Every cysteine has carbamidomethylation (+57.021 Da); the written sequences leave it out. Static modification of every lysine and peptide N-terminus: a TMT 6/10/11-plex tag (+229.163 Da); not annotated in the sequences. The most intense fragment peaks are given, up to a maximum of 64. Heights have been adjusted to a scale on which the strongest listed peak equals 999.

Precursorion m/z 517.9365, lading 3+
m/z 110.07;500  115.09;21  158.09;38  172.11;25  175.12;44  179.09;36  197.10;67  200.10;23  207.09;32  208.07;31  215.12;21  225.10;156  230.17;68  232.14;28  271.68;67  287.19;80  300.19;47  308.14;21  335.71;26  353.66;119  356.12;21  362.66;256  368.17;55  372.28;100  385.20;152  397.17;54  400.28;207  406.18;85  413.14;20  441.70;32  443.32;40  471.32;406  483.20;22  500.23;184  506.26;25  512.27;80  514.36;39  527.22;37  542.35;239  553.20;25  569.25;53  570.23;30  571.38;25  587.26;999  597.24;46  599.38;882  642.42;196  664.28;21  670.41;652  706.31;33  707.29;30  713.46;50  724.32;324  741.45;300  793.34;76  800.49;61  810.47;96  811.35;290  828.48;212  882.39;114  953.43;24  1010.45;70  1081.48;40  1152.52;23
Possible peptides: {"GIAAGAASHSDH(+15.99)GR": "90%"}
Mods: oxidation on H12
Calculated mass: 1550.7753 Da
Mass error: +8.0 ppm
Intensity explained: 94%
Precursor neutral mass: 1550.788 Da
Order not fixed by the main ion series: none
Ions assigned:
m/z 110.07;500 [Imm-H]  115.09;21 [?]  158.09;38 [y1-17]  172.11;25 [?]  175.12;44 [y1]  179.09;36 [?]  197.10;67 [internal-SH-28]  200.10;23 [internal-AAG]  207.09;32 [internal-SH-18]  208.07;31 [?]  215.12;21 [y2-17]  225.10;156 [internal-SH]  230.17;68 [cleaved tag]  232.14;28 [y2]  271.68;67 [?]  287.19;80 [b1]  300.19;47 [?]  308.14;21 [?]  335.71;26 [?]  353.66;119 [y6-18^2]  356.12;21 [internal-SDH(+15.99)]  362.66;256 [y6^2]  368.17;55 [y3-17]  372.28;100 [a2]  385.20;152 [y3]  397.17;54 [y7-18^2]  400.28;207 [b2]  406.18;85 [y7^2]  413.14;20 [internal-SDH(+15.99)G]  441.70;32 [y8^2]  443.32;40 [a3]  471.32;406 [b3]  483.20;22 [y4-17]  500.23;184 [y4]  506.26;25 [?]  512.27;80 [?]  514.36;39 [a4]  527.22;37 [?]  542.35;239 [b4]  553.20;25 [?]  569.25;53 [y5-18]  570.23;30 [y5-17]  571.38;25 [a5]  587.26;999 [y5]  597.24;46 [?]  599.38;882 [b5]  642.42;196 [a6]  664.28;21 [?]  670.41;652 [b6]  706.31;33 [y6-18]  707.29;30 [y6-17]  713.46;50 [a7]  724.32;324 [y6]  741.45;300 [b7]  793.34;76 [y7-18]  800.49;61 [a8]  810.47;96 [b8-18]  811.35;290 [y7]  828.48;212 [b8]  882.39;114 [y8]  953.43;24 [y9]  1010.45;70 [y10]  1081.48;40 [y11]  1152.52;23 [y12]

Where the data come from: Sampled organism(s): Desulfitobacterium hafniense DCB-2. The enzyme used for digestion was trypsin. Peptides were fragmented with HCD and the spectra were recorded on Orbitrap Fusion Lumos.